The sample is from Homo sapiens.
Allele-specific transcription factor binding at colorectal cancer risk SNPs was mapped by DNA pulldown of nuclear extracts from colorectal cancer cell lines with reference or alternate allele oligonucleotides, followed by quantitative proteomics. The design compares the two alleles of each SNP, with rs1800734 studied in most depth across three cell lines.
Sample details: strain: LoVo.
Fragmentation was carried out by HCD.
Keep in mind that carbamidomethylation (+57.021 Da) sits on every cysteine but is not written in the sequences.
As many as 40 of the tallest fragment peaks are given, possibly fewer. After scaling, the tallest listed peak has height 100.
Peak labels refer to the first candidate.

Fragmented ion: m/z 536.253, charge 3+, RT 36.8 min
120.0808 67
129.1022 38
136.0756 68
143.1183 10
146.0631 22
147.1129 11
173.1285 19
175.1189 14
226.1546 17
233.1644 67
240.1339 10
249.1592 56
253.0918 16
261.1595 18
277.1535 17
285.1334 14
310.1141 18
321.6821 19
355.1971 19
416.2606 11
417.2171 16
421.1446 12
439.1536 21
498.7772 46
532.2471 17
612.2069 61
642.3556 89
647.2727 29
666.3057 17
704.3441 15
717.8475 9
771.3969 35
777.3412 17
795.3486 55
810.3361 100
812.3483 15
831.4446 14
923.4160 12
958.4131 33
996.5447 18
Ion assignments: [(175.1189, "y1"), (310.1141, "internal GHD"), (321.6821, "y5++"), (355.1971, "internal PKE"), (416.2606, "y3"), (439.1536, "internal EGHD"), (498.7772, "y8++"), (642.3556, "y5"), (717.8475, "y12++"), (771.3969, "y6"), (996.5447, "y8")]
Best hit: (+43.01)-EEGHDPKEPEQLR (0.99)
Mods: carbamylation on the N-terminus
Elemental formula: C66H103N21O26
Calculated monoisotopic mass: 1605.7383 Da
Matched intensity: 26%
Organism: Homo sapiens
Neutral mass: 1605.737 Da
Stretches of unproven order: E2-D5, P6-K7, P9-E10, Q11-L12